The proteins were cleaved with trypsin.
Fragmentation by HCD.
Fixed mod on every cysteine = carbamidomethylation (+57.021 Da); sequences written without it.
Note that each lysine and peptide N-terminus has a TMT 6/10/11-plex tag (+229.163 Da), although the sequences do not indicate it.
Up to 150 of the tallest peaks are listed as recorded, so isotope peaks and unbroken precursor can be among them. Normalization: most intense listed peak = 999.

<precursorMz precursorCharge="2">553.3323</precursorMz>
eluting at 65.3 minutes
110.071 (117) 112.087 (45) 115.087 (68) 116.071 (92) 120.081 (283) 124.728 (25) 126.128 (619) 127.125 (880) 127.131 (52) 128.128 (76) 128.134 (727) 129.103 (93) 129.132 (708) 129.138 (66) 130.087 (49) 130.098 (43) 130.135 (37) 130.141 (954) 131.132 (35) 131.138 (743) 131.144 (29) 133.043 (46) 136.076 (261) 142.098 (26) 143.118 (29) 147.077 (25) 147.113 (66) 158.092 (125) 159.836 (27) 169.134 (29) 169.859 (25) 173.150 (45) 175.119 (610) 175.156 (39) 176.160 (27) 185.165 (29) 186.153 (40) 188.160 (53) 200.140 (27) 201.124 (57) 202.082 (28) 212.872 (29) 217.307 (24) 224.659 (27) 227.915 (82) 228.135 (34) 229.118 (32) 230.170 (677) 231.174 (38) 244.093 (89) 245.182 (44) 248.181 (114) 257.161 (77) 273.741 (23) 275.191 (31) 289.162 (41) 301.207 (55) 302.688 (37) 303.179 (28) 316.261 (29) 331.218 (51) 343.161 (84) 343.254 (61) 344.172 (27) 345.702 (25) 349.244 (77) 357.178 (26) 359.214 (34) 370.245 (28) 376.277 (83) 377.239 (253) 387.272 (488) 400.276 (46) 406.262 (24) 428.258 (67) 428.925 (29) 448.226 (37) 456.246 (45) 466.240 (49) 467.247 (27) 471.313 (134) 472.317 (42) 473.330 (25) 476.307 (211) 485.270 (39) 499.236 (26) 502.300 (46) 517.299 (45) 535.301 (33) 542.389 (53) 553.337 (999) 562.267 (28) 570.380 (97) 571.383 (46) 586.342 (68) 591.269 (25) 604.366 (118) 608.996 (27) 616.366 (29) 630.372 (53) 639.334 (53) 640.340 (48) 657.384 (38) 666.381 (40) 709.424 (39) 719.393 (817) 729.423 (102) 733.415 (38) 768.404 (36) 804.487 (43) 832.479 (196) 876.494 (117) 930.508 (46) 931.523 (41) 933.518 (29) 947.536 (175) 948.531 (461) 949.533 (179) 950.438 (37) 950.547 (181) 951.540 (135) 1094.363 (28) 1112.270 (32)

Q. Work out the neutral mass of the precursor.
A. It comes to 1104.650 Da, via (m/z − 1.00728) × 2.

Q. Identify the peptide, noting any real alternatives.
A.
1. FVQDLVR (confidence 0.98)

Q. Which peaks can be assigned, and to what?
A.
ion	m/z
immonium R-NH3	112.087
immonium F	120.081
tag reporter	126.128
tag reporter	127.125
tag reporter	127.131
tag reporter	128.128
tag reporter	128.134
tag reporter	129.132
tag reporter	129.138
tag reporter	130.135
tag reporter	130.141
tag reporter	131.132
tag reporter	131.138
tag reporter	131.144
y1-NH3	158.092
y1	175.119
intact tag	230.170
intact tag isotope	231.174
y2-NH3	257.161
int VQD	343.161
a1	349.244
int QDL	357.178
y3-NH3	370.245
b1	377.239
y3	387.272
int VQDL	456.246
b2	476.307
y4-NH3	485.270
y4	502.300
parent++	553.337
b3	604.366
b4	719.393
y6	729.423
a5	804.487
b5	832.479